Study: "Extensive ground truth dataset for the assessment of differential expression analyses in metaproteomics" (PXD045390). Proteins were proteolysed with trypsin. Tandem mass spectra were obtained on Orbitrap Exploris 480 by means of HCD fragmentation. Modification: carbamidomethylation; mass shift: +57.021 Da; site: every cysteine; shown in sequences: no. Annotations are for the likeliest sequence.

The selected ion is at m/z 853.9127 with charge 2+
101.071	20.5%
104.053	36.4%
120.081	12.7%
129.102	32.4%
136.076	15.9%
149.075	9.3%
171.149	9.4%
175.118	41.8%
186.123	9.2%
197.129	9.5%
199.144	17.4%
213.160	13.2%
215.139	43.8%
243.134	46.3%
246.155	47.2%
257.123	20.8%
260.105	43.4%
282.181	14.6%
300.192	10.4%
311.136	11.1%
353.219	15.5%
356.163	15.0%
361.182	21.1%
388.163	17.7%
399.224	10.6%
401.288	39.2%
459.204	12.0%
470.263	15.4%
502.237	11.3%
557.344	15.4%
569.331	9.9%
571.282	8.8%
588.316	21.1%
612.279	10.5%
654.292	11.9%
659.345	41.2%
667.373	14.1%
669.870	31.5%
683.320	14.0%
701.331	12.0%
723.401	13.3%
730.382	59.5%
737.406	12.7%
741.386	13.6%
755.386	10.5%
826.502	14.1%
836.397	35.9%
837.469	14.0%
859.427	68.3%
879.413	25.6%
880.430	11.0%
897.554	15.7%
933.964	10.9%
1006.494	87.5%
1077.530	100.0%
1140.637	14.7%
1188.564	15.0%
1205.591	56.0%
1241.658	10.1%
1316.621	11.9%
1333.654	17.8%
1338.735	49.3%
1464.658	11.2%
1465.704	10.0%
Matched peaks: 101.071 imm Q, 104.053 imm M, 120.081 imm F, 175.118 y1, 215.139 a2, 243.134 b2, 246.155 y2, 257.123 internal QQ, 260.105 internal MQ, 356.163 b3-H2O, 361.182 y3, 388.163 internal MQQ, 459.204 internal MQQA, 502.237 b4, 571.282 y5-NH3, 588.316 y5, 612.279 b5-H2O, 659.345 y6, 683.320 b6-H2O, 701.331 b6, 730.382 y7, 859.427 y8, 1006.494 y9, 1077.530 y10, 1188.564 y11-NH3, 1205.591 y11, 1316.621 y12-NH3, 1333.654 y12
Likeliest peptide: EIMQQAFEAANIDAR
Reliability: confident, 99%
Matched intensity: 61%
Cleavages seen: 12 of 14
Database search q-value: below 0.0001
Measured neutral mass: 1705.811 Da
Order not fixed by the main ion series: E1-I2, N11-I12